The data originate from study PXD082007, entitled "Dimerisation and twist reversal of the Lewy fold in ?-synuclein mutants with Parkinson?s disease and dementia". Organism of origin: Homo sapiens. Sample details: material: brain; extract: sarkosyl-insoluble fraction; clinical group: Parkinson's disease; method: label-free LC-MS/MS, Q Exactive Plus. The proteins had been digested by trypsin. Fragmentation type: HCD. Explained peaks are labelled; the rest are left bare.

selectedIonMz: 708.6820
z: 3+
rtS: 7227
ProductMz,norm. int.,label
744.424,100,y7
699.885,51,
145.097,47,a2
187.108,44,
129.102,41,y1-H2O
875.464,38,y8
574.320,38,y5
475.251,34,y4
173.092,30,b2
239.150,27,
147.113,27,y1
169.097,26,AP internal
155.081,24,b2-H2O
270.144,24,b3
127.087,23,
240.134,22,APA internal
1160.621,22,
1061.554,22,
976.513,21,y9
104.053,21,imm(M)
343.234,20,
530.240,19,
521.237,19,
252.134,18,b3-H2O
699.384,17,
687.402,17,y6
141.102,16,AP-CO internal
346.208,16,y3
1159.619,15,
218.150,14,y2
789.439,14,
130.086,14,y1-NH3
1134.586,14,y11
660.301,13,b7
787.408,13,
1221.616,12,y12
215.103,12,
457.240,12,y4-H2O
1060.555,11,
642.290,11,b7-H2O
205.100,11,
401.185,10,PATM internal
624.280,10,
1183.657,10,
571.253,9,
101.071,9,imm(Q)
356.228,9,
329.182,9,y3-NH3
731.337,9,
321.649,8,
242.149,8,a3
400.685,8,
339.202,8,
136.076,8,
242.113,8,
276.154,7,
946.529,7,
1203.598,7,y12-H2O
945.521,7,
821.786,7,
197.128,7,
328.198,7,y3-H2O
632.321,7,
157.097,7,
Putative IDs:
* TAPATMSTAASGTTMGLVEQAK | 99%
Mods: none
Chemical formula: C87H150N24O33S2
Calculated mass: 2123.0239 Da
Error: +0.1 ppm
Share of listed intensity explained: 60%
Cleavages seen: 14 of 21
Protein match: Calcium/calmodulin-dependent protein kinase type II subunit beta (CAMK2B, Q13554)
Position in protein: 321-342
Precursor neutral mass: 2123.024 Da
Cleavage: one end was not made by the enzyme
Order not fixed by the main ion series: T1-A2, A4-S7, T8-A10, G12-T13